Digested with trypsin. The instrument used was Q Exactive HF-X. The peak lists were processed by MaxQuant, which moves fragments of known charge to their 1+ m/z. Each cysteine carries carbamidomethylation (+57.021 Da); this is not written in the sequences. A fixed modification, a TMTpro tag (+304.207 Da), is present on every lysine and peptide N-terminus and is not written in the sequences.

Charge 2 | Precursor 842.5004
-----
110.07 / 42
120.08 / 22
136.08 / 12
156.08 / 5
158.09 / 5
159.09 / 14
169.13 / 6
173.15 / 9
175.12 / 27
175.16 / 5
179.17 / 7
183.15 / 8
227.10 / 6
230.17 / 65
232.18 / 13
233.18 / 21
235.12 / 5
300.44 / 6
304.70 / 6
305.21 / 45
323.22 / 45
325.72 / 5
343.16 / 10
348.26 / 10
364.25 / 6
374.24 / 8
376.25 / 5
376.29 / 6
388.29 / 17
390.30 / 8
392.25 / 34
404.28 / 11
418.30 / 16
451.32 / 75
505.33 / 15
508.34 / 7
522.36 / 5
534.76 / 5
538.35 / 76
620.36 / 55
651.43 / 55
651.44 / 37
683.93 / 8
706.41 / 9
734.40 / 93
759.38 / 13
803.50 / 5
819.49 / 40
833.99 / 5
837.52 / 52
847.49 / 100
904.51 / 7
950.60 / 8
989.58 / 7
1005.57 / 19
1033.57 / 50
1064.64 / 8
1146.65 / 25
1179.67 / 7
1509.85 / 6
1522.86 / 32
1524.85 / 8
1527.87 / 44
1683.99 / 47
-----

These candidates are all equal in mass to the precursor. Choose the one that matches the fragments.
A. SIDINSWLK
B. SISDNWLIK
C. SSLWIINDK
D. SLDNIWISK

Choose D, SLDNIWISK.

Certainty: high, 99%
Annotation: 451.32 is y1 +K, 538.35 is y2 +S, 651.44 is y3 +I, 837.52 is y4 +W, 950.60 is y5 +I, 1064.64 is y6 +N, 1179.67 is y7 +D, 392.25 is b1 +S, 505.33 is b2 +L, 620.36 is b3 +D, 734.40 is b4 +N, 847.49 is b5 +I, 1033.57 is b6 +W, 1146.65 is b7 +I, 364.25 is a1, 706.41 is a4, 819.49 is a5, 1005.57 is a6, 833.99 is prec-NH3^2, 1683.99 is prec, 343.16 is LDN internal, 159.09 is immonium W, 305.21 is cleaved tag